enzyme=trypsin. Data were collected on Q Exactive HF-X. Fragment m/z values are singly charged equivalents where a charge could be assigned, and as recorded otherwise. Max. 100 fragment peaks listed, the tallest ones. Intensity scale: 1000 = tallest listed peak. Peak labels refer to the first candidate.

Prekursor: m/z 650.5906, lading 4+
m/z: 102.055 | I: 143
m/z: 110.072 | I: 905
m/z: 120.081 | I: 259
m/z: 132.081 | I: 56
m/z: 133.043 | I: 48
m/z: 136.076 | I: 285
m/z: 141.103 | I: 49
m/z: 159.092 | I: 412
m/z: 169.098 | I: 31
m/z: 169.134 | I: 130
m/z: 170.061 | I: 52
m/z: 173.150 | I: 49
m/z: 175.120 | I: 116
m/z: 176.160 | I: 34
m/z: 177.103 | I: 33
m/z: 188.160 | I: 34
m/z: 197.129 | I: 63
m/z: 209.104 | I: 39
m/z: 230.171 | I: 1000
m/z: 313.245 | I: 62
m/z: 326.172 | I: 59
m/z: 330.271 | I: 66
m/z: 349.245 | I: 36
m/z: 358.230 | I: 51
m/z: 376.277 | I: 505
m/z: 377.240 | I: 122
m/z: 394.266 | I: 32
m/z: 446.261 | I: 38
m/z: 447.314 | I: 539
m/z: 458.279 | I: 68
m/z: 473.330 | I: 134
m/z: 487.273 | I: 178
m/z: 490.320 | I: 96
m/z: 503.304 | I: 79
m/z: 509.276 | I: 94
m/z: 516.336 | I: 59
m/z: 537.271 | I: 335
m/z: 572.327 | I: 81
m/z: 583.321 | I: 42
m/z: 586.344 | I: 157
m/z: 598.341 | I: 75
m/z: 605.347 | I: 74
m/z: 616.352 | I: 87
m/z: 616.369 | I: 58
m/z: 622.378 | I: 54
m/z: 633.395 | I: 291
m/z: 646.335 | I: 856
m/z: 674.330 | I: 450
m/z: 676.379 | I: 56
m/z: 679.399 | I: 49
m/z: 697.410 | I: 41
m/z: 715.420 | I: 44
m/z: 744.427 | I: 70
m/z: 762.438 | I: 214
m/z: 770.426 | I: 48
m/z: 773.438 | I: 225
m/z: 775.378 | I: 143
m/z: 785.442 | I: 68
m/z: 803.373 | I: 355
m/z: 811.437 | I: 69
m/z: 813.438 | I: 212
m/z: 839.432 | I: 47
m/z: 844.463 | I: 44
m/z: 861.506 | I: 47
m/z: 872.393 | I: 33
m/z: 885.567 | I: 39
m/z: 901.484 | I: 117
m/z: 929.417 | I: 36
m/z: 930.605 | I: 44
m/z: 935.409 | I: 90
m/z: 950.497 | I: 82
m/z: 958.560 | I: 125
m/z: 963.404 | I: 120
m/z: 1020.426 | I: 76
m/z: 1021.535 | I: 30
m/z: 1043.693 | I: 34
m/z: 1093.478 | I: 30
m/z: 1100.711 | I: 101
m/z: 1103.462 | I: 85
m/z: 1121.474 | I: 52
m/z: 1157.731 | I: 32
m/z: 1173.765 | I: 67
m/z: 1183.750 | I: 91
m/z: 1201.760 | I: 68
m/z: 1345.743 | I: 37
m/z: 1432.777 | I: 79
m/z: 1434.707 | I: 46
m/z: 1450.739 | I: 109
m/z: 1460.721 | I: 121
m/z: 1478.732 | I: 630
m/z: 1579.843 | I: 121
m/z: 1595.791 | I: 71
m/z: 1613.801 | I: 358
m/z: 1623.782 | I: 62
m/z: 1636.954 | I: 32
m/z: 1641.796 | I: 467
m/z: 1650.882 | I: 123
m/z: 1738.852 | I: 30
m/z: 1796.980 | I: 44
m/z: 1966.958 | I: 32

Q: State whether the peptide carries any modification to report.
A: Yes (a TMT 6/10/11-plex tag on the N-terminus, carbamidomethylation on C2, carbamidomethylation on C5, a TMT 6/10/11-plex tag on K8 and a TMT 6/10/11-plex tag on K15).

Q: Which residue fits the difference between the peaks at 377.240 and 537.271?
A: The step is 160.031; cysteine (C) with carbamidomethylation has residue mass 160.031 and matches it.

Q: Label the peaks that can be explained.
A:
* 376.277 = y1
* 447.314 = y2
* 633.395 = y3
* 762.438 = y4
* 861.506 = y5
* 958.560 = y6
* 1636.954 = y10
* 1796.980 = y11
* 377.240 = b1
* 537.271 = b2
* 674.330 = b3
* 803.373 = b4
* 963.404 = b5
* 1020.426 = b6
* 1121.474 = b7
* 1478.732 = b8
* 1641.796 = b9
* 1738.852 = b10
* 1966.958 = b12
* 616.369 = y3-NH3
* 744.427 = y4-H2O
* 1103.462 = b7-H2O
* 1460.721 = b8-H2O
* 1623.782 = b9-H2O
* 349.245 = a1
* 509.276 = a2
* 775.378 = a4
* 935.409 = a5
* 1093.478 = a7
* 1450.739 = a8
* 1613.801 = a9
* 646.335 = precursor-NH3++++
* 169.134 = internal PV-CO
* 197.129 = internal PV
* 326.172 = internal PVE
* 516.336 = internal GTK(+229.16)
* 622.378 = internal TK(+229.16)Y
* 679.399 = internal GTK(+229.16)Y
* 102.055 = immonium E
* 110.072 = immonium H
* 120.081 = immonium F
* 133.043 = immonium C(cam)
* 136.076 = immonium Y
* 159.092 = immonium W
* 230.171 = tag ion

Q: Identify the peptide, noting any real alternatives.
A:
  (+229.16)-FC(+57.02)HEC(+57.02)GTK(+229.16)YPVEWAK(+229.16) (confident)

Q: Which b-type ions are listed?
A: b1, b2, b3, b4, b5, b6, b7, b8, b9, b10 and b12.

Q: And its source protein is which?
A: Zinc finger C2HC domain-containing protein 1A (ZC2HC1A, Q96GY0), residues 299 to 313.